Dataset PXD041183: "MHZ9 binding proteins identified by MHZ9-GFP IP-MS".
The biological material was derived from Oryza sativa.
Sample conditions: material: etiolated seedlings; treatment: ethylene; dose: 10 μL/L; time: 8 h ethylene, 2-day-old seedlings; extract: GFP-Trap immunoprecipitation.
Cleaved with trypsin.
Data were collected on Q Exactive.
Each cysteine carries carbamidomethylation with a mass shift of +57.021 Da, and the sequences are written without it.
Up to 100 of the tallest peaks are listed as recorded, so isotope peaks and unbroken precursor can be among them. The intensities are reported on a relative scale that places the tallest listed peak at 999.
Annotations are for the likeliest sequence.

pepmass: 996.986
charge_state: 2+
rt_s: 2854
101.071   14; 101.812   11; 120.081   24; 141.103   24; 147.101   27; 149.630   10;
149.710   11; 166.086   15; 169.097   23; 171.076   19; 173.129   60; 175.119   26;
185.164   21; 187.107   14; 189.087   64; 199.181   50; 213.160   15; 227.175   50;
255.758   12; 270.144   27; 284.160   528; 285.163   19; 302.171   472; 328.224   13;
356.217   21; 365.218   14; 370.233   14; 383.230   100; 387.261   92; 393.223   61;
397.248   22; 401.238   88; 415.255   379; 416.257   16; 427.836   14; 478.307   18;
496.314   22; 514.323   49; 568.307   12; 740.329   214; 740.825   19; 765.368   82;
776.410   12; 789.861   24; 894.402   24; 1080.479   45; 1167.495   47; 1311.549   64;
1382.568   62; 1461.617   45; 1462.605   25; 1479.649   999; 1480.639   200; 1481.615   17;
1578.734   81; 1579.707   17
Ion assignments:
120.081	imm(F)
141.103	int. PA-CO
169.097	int. PA
171.076	b2-H2O
175.119	y1
185.164	int. IV-CO
189.087	b2
199.181	int. II-CO
213.160	int. IV
227.175	int. II
284.160	b3-H2O
285.163	b3-H2O isotope
302.171	b3
328.224	int. TII
387.261	a4
393.223	y3
397.248	b4-H2O
415.255	b4
416.257	b4 isotope
496.314	b5-H2O
514.323	b5
740.329	y14++
740.825	y14++ isotope
765.368	y6
789.861	y15++
894.402	y7
1080.479	y9
1167.495	y10
1311.549	y12
1479.649	y14
Peptide call: STIIVPAGSSGEEGWEAFR 99%
Modified residues: none
Chemical formula: C88H133N23O30
Explained intensity: 79%
Precursor neutral mass: 1991.957 Da
Residues whose order the peaks leave open: S1-T2, P6-A7, G8-S9, G11-E12, G14-E16, A17-F18